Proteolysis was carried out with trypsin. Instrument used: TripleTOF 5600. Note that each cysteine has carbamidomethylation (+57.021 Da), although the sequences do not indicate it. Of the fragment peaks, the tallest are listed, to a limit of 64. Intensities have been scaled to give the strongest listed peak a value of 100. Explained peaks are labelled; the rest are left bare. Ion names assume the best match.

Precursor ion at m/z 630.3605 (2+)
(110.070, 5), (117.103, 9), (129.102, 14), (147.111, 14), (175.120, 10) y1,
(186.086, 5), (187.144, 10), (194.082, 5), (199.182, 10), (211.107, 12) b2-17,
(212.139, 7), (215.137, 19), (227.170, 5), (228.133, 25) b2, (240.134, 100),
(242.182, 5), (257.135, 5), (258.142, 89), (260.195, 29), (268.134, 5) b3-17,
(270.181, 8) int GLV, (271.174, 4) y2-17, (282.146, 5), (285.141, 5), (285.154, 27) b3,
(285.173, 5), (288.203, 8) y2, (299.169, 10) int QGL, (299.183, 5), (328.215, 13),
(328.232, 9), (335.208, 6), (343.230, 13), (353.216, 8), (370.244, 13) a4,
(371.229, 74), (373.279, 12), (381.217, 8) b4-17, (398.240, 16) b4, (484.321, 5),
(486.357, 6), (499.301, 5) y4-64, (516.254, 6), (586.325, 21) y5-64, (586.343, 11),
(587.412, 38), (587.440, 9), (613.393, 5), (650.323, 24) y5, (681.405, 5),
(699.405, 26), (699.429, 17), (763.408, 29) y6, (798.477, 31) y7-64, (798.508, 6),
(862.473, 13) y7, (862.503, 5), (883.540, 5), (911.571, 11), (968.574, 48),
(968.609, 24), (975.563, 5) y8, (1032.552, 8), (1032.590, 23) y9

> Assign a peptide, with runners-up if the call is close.
VQGLVISQM(+15.99)LR (prob. 99%)

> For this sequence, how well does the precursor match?
Taking 630.3606 as the calculated m/z, the error equals -0.2 ppm.

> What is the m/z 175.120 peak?
At m/z 175.120: y1, corresponding to the last residue (R), charge 1+.

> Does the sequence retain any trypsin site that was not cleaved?
No missed cleavages.